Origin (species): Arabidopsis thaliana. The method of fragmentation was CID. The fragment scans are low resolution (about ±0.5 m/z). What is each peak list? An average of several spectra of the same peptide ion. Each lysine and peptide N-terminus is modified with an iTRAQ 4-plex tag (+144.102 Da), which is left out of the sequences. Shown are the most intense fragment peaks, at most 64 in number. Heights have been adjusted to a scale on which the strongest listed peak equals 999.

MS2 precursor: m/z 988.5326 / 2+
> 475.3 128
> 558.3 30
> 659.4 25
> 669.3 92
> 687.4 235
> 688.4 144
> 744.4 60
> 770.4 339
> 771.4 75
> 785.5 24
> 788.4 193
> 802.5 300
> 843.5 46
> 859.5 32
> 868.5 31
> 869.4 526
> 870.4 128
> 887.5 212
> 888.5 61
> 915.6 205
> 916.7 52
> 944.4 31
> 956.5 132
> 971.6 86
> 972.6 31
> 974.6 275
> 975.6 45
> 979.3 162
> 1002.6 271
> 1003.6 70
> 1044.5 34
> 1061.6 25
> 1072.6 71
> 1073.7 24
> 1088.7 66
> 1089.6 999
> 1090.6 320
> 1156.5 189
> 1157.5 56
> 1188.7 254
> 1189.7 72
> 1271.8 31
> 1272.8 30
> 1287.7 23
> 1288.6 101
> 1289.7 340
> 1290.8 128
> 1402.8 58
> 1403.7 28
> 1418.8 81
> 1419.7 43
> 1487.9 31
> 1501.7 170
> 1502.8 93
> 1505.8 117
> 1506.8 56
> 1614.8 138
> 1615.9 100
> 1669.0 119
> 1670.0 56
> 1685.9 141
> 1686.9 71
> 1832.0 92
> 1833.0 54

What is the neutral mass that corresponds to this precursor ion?
1975.051 Da, found by subtracting 1.00728 from the m/z and multiplying the difference by 2.

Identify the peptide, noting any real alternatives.
YYSETVSSLNNVLAK (0.99)

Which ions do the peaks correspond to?
475.3 y3
688.4 y5
802.5 y6
915.6 y7
1002.6 y8
1089.6 y9
1188.7 y10
1289.7 y11
1418.8 y12
1505.8 y13
1669.0 y14
558.3 b3
687.4 b4
788.4 b5
887.5 b6
974.6 b7
1061.6 b8
1288.6 b10
1402.8 b11
1501.7 b12
1614.8 b13
1685.9 b14
785.5 y6-NH3
1072.6 y9-NH3
1271.8 y11-H2O
1487.9 y13-H2O
744.4 y13-H2O 2+
669.3 b4-H2O
770.4 b5-H2O
869.4 b6-H2O
956.5 b7-H2O
1044.5 b8-NH3
1156.5 b9-H2O
659.4 a4
859.5 a6
979.3 p-H2O 2+
870.4 b6-H2O isotope
888.5 b6 isotope
916.7 y7 isotope
975.6 b7 isotope
1003.6 y8 isotope
1073.7 y9-NH3 isotope
1090.6 y9 isotope
1157.5 b9-H2O isotope
1189.7 y10 isotope
1290.8 y11 isotope
1403.7 b11 isotope
1419.7 y12 isotope
1502.8 b12 isotope
1506.8 y13 isotope
1615.9 b13 isotope
1670.0 y14 isotope
1686.9 b14 isotope